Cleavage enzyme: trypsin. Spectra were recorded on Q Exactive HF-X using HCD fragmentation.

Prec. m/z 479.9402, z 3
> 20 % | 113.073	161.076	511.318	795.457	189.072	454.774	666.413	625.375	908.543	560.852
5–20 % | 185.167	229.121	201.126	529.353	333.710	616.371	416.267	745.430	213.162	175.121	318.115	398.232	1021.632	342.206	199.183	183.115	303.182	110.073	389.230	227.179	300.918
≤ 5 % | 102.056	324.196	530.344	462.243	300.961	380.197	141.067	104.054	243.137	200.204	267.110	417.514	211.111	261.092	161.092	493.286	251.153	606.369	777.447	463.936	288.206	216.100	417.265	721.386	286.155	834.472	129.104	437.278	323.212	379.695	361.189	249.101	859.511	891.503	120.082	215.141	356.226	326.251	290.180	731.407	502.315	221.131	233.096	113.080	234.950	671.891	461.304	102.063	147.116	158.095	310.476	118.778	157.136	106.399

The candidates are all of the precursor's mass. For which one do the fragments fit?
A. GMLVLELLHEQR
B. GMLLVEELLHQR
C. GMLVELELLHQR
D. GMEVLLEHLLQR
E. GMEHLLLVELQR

Choice D (GMEVLLEHLLQR). Matched b and y ions stand at 6 for A, 8 for B, 10 for C, 16 for D and 7 for E.

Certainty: 99%
Assignments:
mz,ion
175.121,y1
303.182,y2
416.267,y3
529.353,y4
666.413,y5
333.710,y5(2+)
795.457,y6
398.232,y6(2+)
908.543,y7
454.774,y7(2+)
1021.632,y8
511.318,y8(2+)
560.852,y9(2+)
625.375,y10(2+)
189.072,b2
318.115,b3
158.095,y1-NH3
286.155,y2-NH3
777.447,y6-H2O
389.230,y6-H2O(2+)
502.315,y8-H2O(2+)
616.371,y10-H2O(2+)
161.076,a2
185.167,VL-CO internal
199.183,LL-CO internal
201.126,EV-CO internal
211.111,EV-H2O internal
213.162,VL internal
215.141,LE-CO internal
227.179,LL internal
229.121,EV internal
233.096,ME-CO internal
243.137,LE internal
249.101,EH-H2O internal
251.153,HL internal
261.092,ME internal
267.110,EH internal
324.196,EVL-H2O internal
342.206,EVL internal
380.197,LEH internal
493.286,LLEH internal
102.056,imm. E
104.054,imm. M
110.073,imm. H